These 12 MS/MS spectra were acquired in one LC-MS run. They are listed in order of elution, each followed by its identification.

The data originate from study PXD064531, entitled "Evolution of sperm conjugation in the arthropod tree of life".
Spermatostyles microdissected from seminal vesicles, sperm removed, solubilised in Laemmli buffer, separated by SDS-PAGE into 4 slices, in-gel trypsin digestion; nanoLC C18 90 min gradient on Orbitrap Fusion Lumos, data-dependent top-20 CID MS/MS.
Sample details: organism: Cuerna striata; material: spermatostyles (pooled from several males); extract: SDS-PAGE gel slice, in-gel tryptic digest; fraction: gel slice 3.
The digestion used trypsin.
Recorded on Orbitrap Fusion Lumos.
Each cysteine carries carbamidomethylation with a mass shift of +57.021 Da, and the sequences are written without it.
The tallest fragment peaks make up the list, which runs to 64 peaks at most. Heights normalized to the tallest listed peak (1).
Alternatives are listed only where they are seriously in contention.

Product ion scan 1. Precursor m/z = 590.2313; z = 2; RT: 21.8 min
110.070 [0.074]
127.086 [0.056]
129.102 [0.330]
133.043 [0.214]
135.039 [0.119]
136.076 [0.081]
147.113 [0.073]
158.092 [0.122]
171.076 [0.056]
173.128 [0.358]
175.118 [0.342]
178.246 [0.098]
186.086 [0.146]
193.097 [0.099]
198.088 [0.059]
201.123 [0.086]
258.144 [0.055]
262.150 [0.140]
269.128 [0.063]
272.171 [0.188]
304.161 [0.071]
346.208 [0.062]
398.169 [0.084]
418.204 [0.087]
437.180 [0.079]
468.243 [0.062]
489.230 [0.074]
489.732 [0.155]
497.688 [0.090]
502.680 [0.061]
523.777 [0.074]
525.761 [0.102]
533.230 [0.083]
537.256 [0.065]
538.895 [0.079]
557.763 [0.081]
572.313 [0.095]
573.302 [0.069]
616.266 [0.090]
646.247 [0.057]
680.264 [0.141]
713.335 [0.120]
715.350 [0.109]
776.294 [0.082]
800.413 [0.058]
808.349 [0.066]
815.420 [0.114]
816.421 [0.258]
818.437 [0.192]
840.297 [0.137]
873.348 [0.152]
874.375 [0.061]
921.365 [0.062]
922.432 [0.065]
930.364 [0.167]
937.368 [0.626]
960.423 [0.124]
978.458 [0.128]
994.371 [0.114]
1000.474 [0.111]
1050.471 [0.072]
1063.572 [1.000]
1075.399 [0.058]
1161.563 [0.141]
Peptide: NAGPCM(ox)DQDR - confident
Precursor mass error: +3.0 ppm | Cleavages seen: 6 of 9 | Precursor neutral mass: 1178.448 Da
Assigned peaks: 175.118 (y1); 418.204 (y3); 533.230 (y4); 680.264 (y5); 840.297 (y6); 994.371 (y8); 497.688 (y8++); 186.086 (b2); 616.266 (y5-CH4SO); 776.294 (y6-CH4SO); 873.348 (y7-CH4SO); 158.092 (a2); 133.043 (imm C(cam))

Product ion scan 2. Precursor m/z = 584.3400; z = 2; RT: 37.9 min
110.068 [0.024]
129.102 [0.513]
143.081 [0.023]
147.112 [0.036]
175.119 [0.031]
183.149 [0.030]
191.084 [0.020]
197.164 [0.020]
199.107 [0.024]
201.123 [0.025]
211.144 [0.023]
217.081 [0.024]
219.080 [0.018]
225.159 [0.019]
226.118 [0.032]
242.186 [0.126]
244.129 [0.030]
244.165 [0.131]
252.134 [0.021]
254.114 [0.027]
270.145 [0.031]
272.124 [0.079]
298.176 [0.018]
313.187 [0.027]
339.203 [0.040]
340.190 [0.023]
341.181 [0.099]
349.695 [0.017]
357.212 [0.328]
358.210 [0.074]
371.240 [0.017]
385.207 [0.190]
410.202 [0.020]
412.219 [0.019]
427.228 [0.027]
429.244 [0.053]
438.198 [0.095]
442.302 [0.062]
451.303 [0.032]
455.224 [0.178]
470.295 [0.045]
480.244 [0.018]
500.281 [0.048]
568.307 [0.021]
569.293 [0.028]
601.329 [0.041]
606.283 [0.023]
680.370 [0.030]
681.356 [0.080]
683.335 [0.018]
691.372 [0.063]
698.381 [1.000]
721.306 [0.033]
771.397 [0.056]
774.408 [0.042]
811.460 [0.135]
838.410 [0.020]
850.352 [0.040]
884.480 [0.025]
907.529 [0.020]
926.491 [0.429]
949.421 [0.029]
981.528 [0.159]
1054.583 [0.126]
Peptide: LKDIPTAANPK - confident
Precursor mass error: -0.4 ppm | Cleavages seen: 10 of 10 | Precursor neutral mass: 1166.665 Da
Assigned peaks: 147.112 (y1); 244.165 (y2); 358.210 (y3); 429.244 (y4); 500.281 (y5); 601.329 (y6); 698.381 (y7); 349.695 (y7++); 811.460 (y8); 926.491 (y9); 1054.583 (y10); 242.186 (b2); 357.212 (b3); 470.295 (b4); 129.102 (y1-H2O); 341.181 (y3-NH3); 412.219 (y4-NH3); 680.370 (y7-H2O); 681.356 (y7-NH3); 225.159 (b2-NH3); 339.203 (b3-H2O); 442.302 (a4); 143.081 (internal AA); 183.149 (internal IP-CO); 199.107 (internal PT); 211.144 (internal IP); 244.129 (internal KD); 252.134 (internal PTA-H2O); 270.145 (internal PTA); 455.224 (internal PTAAN)

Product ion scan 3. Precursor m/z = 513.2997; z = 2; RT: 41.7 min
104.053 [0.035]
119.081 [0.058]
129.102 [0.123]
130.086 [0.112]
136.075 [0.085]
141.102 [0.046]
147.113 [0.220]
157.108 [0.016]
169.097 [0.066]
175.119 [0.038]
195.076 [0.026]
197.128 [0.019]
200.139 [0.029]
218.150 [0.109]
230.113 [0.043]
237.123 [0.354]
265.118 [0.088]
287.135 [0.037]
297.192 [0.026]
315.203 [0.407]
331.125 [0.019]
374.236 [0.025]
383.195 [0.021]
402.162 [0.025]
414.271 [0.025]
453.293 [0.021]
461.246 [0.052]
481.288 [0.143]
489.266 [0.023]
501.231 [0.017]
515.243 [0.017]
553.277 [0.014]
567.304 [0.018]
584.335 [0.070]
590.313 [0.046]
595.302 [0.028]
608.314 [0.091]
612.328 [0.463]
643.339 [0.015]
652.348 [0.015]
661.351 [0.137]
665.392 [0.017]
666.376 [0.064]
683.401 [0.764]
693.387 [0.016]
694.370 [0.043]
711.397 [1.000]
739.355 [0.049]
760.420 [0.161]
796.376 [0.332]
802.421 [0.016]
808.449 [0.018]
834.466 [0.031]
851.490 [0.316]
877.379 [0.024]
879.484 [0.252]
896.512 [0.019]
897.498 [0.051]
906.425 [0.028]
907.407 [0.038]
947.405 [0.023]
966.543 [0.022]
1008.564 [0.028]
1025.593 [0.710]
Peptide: RPNLMVPAK - confident
Precursor mass error: -0.3 ppm | Cleavages seen: 5 of 8 | Precursor neutral mass: 1024.585 Da
Assigned peaks: 147.113 (y1); 218.150 (y2); 315.203 (y3); 414.271 (y4); 481.288 (b4); 612.328 (b5); 711.397 (b6); 808.449 (b7); 879.484 (b8); 129.102 (y1-H2O); 130.086 (y1-NH3); 200.139 (y2-H2O); 297.192 (y3-H2O); 595.302 (b5-NH3); 693.387 (b6-H2O); 694.370 (b6-NH3); 453.293 (a4); 584.335 (a5); 683.401 (a6); 851.490 (a8); 1025.593 (prec); 652.348 (internal PNLMVP); 104.053 (imm M)
Probable second peptide in the scan: TQGMFSAQR, charge 2, m/z 513.25; its peaks: 175.119 (y1); 230.113 (b2); 287.135 (b3); 461.246 (y4); 608.314 (y5); 739.355 (y6); 796.376 (y7)

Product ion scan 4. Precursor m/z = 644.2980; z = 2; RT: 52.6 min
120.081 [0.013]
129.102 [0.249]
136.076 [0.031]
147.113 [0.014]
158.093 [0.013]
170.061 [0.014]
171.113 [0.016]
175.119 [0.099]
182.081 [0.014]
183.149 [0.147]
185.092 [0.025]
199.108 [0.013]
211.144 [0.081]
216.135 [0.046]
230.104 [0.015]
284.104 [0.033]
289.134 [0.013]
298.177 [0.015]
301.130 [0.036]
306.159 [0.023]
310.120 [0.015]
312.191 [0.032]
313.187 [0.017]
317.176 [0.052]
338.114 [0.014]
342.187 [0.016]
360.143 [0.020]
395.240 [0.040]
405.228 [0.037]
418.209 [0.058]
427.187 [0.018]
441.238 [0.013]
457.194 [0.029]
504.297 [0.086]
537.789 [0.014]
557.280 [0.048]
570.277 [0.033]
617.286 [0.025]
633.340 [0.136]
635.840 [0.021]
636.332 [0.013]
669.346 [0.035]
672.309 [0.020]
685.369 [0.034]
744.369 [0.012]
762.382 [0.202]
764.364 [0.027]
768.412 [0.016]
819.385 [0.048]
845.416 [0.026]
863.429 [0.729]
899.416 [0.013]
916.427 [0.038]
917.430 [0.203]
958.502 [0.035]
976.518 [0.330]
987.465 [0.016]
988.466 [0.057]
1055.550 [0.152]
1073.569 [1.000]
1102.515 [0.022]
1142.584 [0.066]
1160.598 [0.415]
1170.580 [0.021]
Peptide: WNAPFDSSAHR - fairly confident
Precursor mass error: +1.7 ppm | Cleavages seen: 5 of 10 | Precursor neutral mass: 1286.581 Da
Assigned peaks: 175.119 (y1); 557.280 (y5); 672.309 (y6); 916.427 (y8); 987.465 (y9); 301.130 (b2); 158.093 (y1-NH3); 284.104 (b2-NH3); 120.081 (imm F)
Probable second peptide in the scan: KSPLTEEVVMR, charge 2, m/z 644.85; its peaks: 216.135 (b2); 306.159 (y2); 313.187 (b3); 405.228 (y3); 504.297 (y4); 633.340 (y5); 762.382 (y6); 863.429 (y7); 976.518 (y8); 1073.569 (y9); 1160.598 (y10)

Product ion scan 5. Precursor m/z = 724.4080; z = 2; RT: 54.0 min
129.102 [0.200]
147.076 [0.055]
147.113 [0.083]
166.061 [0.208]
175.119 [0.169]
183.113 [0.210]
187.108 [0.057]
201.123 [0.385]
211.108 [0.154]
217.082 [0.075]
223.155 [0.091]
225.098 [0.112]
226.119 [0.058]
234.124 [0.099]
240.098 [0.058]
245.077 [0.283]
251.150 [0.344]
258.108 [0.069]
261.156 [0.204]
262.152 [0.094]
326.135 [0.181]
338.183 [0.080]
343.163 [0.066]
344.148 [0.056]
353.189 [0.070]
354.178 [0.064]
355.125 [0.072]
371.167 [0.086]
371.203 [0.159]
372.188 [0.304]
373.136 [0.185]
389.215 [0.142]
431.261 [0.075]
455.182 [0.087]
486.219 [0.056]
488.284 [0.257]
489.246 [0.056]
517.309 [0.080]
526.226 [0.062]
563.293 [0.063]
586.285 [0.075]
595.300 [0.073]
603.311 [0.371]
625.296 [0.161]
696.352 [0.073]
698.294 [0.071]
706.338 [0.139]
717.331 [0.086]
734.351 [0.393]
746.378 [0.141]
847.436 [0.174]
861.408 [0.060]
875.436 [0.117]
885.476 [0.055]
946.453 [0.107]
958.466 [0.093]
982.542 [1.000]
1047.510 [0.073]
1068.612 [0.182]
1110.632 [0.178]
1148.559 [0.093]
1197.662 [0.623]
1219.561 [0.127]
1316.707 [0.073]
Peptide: IHSKPFTSVYIR - fairly confident
Precursor mass error: +2.1 ppm | Cleavages seen: 5 of 11 | Precursor neutral mass: 1446.801 Da
Assigned peaks: 175.119 (y1); 885.476 (y7); 982.542 (y8); 1110.632 (y9); 1197.662 (y10); 251.150 (b2); 338.183 (b3); 1316.707 (y11-H2O); 223.155 (a2)

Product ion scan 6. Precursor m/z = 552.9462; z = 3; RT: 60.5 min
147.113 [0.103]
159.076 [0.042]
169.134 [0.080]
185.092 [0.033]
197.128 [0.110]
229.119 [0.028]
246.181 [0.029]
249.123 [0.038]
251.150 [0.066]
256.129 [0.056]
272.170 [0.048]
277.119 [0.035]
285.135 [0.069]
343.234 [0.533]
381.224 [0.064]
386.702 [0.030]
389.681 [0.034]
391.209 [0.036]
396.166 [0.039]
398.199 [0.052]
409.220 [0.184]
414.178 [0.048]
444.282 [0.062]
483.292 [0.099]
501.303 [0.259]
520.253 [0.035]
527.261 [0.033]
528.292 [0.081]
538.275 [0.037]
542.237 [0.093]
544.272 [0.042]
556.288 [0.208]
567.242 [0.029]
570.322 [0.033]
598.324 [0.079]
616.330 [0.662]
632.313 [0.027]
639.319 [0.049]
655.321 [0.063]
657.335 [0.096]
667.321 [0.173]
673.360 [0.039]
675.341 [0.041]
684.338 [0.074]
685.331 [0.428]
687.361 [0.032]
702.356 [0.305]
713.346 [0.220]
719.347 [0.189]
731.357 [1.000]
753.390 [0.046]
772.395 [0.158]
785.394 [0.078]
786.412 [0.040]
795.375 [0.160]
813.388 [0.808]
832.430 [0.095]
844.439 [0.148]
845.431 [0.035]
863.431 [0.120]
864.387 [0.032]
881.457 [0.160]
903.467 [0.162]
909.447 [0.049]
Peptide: EADKISSLEQYAFR - fairly confident
Precursor mass error: +0.8 ppm | Cleavages seen: 3 of 13 | Precursor neutral mass: 1655.817 Da
Assigned peaks: 556.288 (y4); 813.388 (y6); 731.357 (b7); 844.439 (b8); 538.275 (y4-H2O); 667.321 (y5-NH3); 795.375 (y6-H2O); 909.447 (y7-NH3); 713.346 (b7-H2O)

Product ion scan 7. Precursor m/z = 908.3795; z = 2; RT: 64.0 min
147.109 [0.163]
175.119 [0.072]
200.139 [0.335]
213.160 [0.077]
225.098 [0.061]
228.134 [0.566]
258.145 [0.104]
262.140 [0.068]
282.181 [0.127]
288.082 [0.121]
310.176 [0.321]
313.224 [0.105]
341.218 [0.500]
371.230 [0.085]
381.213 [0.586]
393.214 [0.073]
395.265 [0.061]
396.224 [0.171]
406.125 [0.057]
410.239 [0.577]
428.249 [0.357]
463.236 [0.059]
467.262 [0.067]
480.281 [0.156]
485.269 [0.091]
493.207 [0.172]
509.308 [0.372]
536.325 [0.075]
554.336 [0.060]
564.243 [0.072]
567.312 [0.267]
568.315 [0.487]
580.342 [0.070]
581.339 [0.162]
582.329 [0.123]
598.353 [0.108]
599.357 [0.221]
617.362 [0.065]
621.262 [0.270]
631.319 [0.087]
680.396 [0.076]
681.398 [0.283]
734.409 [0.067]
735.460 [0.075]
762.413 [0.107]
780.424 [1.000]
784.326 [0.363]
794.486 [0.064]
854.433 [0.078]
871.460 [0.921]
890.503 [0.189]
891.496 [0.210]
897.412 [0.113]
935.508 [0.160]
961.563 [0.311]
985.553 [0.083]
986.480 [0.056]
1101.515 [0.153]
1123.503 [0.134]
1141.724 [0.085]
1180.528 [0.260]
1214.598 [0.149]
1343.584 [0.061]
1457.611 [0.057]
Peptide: GDDAGGYGPEIYGACADK - fairly confident
Precursor mass error: +1.5 ppm | Cleavages seen: 10 of 17 | Precursor neutral mass: 1814.744 Da
Assigned peaks: 262.140 (y2); 493.207 (y4); 564.243 (y5); 621.262 (y6); 784.326 (y7); 897.412 (y8); 1123.503 (y10); 1180.528 (y11); 1343.584 (y12); 288.082 (b3)

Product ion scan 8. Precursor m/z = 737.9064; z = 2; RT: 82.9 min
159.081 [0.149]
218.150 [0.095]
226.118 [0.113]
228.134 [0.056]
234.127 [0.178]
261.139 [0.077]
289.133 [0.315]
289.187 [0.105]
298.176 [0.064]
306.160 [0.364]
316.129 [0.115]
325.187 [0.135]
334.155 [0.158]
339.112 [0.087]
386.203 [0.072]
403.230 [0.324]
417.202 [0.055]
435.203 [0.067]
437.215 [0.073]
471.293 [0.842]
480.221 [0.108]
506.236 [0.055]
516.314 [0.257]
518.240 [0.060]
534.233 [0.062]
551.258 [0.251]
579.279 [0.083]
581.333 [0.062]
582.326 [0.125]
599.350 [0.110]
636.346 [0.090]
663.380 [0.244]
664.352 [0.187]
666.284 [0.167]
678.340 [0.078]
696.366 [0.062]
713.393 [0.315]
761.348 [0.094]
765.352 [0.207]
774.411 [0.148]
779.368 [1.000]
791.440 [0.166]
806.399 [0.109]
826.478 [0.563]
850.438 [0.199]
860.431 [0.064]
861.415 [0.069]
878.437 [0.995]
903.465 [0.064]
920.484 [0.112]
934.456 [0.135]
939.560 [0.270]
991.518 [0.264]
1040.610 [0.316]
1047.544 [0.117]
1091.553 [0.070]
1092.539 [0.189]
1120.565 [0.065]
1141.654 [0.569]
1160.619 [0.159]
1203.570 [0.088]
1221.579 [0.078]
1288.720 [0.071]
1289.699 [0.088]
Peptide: WFTTIINQPQVK - confident
Precursor mass error: +0.2 ppm | Cleavages seen: 8 of 11 | Precursor neutral mass: 1473.798 Da
Assigned peaks: 471.293 (y4); 599.350 (y5); 713.393 (y6); 826.478 (y7); 939.560 (y8); 1040.610 (y9); 1141.654 (y10); 1288.720 (y11); 334.155 (b2); 435.203 (b3); 582.326 (y5-NH3); 696.366 (y6-NH3); 636.346 (y11-NH3++); 518.240 (b4-H2O); 306.160 (a2); 325.187 (internal PQV)
Probable second peptide in the scan: LGEHNIDVLEGNEQFINAAK, charge 3, m/z 737.71; its peaks: 218.150 (y2); 289.187 (y3); 403.230 (y4); 437.215 (b4); 516.314 (y5); 551.258 (b5); 663.380 (y6); 779.368 (b7); 791.440 (y7); 878.437 (b8); 920.484 (y8); 991.518 (b9); 1091.553 (y10); 1120.565 (b10)

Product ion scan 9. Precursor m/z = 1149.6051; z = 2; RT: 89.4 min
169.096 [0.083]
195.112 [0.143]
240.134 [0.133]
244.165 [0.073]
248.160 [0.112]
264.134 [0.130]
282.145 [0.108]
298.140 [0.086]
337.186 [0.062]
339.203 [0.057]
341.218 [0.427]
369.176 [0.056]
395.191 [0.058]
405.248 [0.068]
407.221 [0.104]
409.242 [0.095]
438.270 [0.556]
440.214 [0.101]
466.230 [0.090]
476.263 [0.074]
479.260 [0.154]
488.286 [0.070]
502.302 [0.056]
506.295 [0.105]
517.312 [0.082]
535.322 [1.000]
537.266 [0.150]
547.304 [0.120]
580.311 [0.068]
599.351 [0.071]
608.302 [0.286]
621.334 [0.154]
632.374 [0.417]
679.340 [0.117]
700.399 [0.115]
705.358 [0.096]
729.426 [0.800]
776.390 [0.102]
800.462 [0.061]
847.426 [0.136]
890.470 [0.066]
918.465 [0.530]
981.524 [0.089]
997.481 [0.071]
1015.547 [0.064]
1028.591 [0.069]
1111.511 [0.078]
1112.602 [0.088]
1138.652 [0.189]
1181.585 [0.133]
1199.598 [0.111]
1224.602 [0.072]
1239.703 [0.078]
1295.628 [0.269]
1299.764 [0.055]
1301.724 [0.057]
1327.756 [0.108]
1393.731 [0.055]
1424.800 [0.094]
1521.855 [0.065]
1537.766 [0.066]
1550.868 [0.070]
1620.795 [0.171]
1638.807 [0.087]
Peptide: LKETEQMHNIALETIADITK - fairly confident
Precursor mass error: +0.8 ppm | Cleavages seen: 10 of 19 | Precursor neutral mass: 2297.196 Da
Assigned peaks: 248.160 (y2); 476.263 (y4); 547.304 (y5); 890.470 (y8); 1301.724 (y12); 997.481 (b8); 1111.511 (b9); 1224.602 (b10); 1295.628 (b11); 1537.766 (b13); 1638.807 (b14); 1620.795 (b14-H2O)

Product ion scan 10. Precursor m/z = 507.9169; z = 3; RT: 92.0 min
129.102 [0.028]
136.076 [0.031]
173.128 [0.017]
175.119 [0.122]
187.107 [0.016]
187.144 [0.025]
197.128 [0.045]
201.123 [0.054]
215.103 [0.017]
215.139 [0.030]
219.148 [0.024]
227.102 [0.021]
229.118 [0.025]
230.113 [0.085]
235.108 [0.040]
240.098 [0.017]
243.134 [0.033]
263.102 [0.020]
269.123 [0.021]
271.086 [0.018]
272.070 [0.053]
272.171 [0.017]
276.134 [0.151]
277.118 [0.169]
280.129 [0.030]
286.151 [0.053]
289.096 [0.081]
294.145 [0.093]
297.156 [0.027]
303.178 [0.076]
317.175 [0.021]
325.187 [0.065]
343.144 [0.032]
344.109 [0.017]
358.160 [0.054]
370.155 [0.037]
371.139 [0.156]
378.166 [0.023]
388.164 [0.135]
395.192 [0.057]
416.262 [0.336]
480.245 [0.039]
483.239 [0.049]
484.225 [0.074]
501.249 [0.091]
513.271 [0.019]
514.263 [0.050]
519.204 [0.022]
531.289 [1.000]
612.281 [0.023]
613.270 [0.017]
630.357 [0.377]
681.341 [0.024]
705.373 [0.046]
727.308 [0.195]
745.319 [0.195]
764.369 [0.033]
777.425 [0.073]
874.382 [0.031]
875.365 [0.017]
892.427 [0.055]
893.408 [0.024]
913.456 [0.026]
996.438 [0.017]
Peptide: QCVLEDFVDLQR - confident
Precursor mass error: -0.3 ppm | Cleavages seen: 9 of 11 | Precursor neutral mass: 1520.729 Da
Assigned peaks: 175.119 (y1); 303.178 (y2); 416.262 (y3); 531.289 (y4); 630.357 (y5); 777.425 (y6); 289.096 (b2); 388.164 (b3); 501.249 (b4); 745.319 (b6); 286.151 (y2-NH3); 514.263 (y4-NH3); 271.086 (b2-H2O); 272.070 (b2-NH3); 370.155 (b3-H2O); 371.139 (b3-NH3); 483.239 (b4-H2O); 484.225 (b4-NH3); 612.281 (b5-H2O); 613.270 (b5-NH3); 727.308 (b6-H2O); 874.382 (b7-H2O); 875.365 (b7-NH3); 187.107 (internal VD-CO); 201.123 (internal DL-CO); 215.103 (internal VD); 215.139 (internal LE-CO); 229.118 (internal DL); 235.108 (internal DF-CO); 243.134 (internal LE); 263.102 (internal DF); 358.160 (internal LED)

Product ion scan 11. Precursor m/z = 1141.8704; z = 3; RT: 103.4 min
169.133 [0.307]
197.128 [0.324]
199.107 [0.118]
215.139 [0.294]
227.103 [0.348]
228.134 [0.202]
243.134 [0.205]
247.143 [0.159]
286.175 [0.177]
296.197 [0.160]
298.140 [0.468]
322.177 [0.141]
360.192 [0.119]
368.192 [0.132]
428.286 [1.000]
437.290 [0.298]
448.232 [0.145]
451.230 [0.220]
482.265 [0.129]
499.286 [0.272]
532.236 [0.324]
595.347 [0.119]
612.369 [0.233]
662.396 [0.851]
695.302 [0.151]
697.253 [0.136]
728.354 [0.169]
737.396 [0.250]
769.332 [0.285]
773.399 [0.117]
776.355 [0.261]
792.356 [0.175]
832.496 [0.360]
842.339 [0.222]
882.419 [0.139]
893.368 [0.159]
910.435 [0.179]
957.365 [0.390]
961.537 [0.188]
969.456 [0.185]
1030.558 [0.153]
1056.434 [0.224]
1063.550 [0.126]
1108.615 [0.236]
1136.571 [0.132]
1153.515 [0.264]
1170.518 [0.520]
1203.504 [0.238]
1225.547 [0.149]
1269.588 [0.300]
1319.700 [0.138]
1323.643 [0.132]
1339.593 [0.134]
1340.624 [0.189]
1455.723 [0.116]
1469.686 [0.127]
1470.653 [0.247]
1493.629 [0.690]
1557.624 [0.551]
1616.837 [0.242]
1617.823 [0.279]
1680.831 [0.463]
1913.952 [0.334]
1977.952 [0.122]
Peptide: FVGTVNYSDEMKENNLLEAVSNSLSNEYEK - fairly confident
Precursor mass error: +2.0 ppm | Cleavages seen: 8 of 29 | Precursor neutral mass: 3422.589 Da
Assigned peaks: 769.332 (y6); 882.419 (y7); 969.456 (y8); 1170.518 (y10); 1269.588 (y11); 1340.624 (y12); 1469.686 (y13); 247.143 (b2); 1153.515 (y10-NH3)
Probable second peptide in the scan: ELPVYGDYM(ox)DVFPEAPEAM(ox)QFEGLPHPLAK, charge 3, m/z 1141.54; its peaks: 243.134 (b2); 428.286 (y4); 662.396 (y6); 832.496 (y8); 961.537 (y9); 1108.615 (y10); 1680.831 (y15)

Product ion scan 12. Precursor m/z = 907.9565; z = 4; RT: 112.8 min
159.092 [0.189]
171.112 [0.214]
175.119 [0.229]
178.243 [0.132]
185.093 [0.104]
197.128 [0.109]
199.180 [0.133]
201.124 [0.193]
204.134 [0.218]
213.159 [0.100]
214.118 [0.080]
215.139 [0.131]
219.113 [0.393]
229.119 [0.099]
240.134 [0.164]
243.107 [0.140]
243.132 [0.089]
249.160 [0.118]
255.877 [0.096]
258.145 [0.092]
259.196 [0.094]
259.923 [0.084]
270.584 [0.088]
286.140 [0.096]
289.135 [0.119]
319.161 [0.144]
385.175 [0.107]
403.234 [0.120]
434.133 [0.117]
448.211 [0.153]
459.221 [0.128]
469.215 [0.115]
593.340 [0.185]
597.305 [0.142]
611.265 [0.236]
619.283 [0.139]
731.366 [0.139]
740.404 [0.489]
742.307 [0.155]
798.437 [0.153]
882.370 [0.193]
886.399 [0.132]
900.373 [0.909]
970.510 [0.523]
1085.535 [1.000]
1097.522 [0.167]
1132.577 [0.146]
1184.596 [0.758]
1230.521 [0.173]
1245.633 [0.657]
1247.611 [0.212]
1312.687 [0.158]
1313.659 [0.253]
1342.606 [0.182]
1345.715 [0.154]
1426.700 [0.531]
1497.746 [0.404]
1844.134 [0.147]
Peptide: GISATTTALLNQFVCKPNWALIDTLGTMYEDGK - fairly confident
Precursor mass error: +0.4 ppm | Cleavages seen: 8 of 32 | Precursor neutral mass: 3627.797 Da
Assigned peaks: 204.134 (y2); 319.161 (y3); 611.265 (y5); 742.307 (y6); 900.373 (y8); 1342.606 (y12); 171.112 (b2); 258.145 (b3); 882.370 (y8-H2O); 1097.522 (y19-H2O++); 240.134 (b3-H2O); 798.437 (b9-H2O); 469.215 (internal PNWA); 159.092 (imm W)